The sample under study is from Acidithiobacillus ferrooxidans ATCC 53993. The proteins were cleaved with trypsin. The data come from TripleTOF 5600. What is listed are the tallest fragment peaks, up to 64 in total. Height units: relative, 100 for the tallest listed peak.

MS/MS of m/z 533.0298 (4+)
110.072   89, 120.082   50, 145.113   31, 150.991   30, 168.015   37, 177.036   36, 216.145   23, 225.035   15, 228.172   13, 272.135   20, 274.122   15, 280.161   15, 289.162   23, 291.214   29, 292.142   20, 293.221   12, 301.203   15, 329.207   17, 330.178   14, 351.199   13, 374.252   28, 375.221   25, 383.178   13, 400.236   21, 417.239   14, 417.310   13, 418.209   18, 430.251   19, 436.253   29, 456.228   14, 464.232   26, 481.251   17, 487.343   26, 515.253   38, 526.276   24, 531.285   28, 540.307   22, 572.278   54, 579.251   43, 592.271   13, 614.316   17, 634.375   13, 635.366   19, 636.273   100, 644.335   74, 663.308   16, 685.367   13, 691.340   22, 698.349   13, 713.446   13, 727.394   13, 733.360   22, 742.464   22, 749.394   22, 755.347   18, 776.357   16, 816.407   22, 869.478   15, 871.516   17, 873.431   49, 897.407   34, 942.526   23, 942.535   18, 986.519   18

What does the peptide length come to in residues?
Peptide length = 16 residues.

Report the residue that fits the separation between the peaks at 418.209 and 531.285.
gap=113.076; residue=leucine or isoleucine (L/I); residue mass=113.084

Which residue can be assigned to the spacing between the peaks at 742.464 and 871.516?
Spacing 129.052 -> glutamate (E), residue mass 129.043.

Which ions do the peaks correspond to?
{"y2 +NR": 289.162, "y3 +E": 418.209, "y4 +L": 531.285, "y6 +AM": 733.360, "b1 +(+144.10)-K(+144.10)": 417.310, "b4 +PVE": 742.464, "b5 +E": 871.516, "b5^2+": 436.253, "b6 +A": 942.535, "b7^2+ +H": 540.307, "b9^3+ +LG": 417.239, "b14^3+": 614.316, "y2-NH3": 272.135, "int PVEEAH": 663.308, "imm(H)": 110.072}

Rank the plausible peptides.
(+144.10)-K(+144.10)PVEEAHLGM(+15.99)AMLENR, probability 0.95

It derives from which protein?
Phosphate-binding protein PstS (pstS, A0A2W1JZK2), residues 241 to 256.